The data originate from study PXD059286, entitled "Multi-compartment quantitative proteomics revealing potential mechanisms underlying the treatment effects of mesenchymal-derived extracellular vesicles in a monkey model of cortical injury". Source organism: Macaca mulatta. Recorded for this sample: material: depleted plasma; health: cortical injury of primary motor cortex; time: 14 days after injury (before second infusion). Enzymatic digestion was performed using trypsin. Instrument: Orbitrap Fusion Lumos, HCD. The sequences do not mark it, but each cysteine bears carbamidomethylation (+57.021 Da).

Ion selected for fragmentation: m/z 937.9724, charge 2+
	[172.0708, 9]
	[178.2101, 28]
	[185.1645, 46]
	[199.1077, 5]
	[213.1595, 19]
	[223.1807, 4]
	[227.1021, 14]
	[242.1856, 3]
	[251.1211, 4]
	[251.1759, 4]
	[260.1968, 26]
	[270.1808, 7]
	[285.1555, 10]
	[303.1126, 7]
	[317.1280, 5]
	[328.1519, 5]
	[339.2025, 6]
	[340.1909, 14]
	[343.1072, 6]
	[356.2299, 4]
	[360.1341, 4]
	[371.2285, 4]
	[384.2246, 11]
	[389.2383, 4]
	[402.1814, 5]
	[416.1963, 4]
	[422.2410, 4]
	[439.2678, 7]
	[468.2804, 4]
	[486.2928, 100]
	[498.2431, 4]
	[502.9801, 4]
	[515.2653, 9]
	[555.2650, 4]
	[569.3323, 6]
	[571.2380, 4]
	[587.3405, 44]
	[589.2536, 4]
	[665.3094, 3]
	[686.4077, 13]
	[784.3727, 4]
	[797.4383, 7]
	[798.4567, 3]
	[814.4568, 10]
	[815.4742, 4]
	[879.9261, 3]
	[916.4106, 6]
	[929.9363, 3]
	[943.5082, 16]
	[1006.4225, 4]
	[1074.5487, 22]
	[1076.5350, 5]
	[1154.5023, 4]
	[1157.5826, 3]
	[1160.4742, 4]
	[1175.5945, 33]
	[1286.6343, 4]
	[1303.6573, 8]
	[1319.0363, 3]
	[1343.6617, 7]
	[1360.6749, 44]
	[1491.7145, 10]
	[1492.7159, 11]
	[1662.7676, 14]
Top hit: VIGNMGQTMEQVTPELK
Match confidence: near certain
PTMs: none; Elemental formula: C79H135N21O27S2; Precursor mass error: +1.3 ppm; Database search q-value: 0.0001; Neutral mass: 1873.930 Da
Annotation:
172.0708,GN internal
185.1645,a2
199.1077,TP internal
213.1595,b2
227.1021,PE internal
242.1856,a3
260.1968,y2
270.1808,b3
285.1555,IGN internal
303.1126,GNM internal
317.1280,MGQ internal
328.1519,TPE internal
356.2299,a4
360.1341,GNMG internal
371.2285,y3-H2O
384.2246,b4
389.2383,y3
416.1963,IGNM internal
468.2804,y4-H2O
486.2928,y4
498.2431,b5-NH3
515.2653,b5
555.2650,b6-NH3
569.3323,y5-H2O
587.3405,y5
686.4077,y6
784.3727,b8-NH3
797.4383,y7-NH3
879.9261,y16-NH3^2
943.5082,y8
1074.5487,y9
1157.5826,y10-H2O
1175.5945,y10
1286.6343,y11-NH3
1303.6573,y11
1343.6617,y12-NH3
1360.6749,y12
1491.7145,y13
1492.7159,y13+i
1662.7676,y15